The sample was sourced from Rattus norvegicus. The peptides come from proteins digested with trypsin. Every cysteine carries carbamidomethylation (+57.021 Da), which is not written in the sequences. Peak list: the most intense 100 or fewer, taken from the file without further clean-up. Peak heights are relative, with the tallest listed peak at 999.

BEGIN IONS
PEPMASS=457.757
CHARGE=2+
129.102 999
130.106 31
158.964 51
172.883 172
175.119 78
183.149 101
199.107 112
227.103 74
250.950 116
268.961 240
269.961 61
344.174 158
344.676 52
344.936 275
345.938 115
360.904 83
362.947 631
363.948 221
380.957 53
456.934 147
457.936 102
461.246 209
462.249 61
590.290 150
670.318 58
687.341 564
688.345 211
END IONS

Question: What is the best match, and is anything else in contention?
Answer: KVPEATNR [0.99]

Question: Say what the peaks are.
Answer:
  175.12 y1
  344.17 y6²⁺
  344.68 y6²⁺ M+1
  461.25 y4
  462.25 y4 M+1
  590.29 y5
  670.32 y6-NH3
  687.34 y6
  688.35 y6 M+1